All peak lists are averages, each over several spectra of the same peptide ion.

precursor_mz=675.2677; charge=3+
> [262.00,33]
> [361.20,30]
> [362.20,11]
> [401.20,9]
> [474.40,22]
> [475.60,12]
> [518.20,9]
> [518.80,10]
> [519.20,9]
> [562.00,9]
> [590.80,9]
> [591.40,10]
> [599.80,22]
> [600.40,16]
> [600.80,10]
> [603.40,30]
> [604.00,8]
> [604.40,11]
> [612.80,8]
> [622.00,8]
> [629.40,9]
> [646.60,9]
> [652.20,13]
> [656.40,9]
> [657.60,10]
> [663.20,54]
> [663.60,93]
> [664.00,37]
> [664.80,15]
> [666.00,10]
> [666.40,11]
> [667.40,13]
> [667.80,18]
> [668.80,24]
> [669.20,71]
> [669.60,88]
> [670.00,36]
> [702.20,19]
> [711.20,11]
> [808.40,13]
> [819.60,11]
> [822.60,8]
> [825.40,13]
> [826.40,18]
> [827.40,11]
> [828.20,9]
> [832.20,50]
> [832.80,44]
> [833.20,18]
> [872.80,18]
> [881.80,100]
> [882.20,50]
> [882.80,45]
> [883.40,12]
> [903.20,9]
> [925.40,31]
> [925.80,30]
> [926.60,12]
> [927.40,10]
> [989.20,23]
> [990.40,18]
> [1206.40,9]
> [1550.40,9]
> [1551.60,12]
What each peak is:
mz,ion
262.00,y2
361.20,y3
474.40,y4
518.20,y9++
599.80,y10++
603.40,y5 or b10++
646.60,b11++
663.20,b6
669.60,precursor-H2O+++
711.20,b12++
808.40,b7-H2O
819.60,y7
826.40,b7
827.40,b7 13C
832.20,b14++
881.80,b15++
925.40,b16++
989.20,b8
1550.40,b13
Proposed peptide: SDDDDDYYTDSEEIVSR
Estimated confidence: 0.99
PTMs: none
Calculated monoisotopic mass: 2022.7814 Da
Cleavages seen: 10 of 16

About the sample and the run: The sample derives from Danio rerio. The fragments were produced by CID. Fragments were measured at unit resolution, so match them within 0.5 m/z.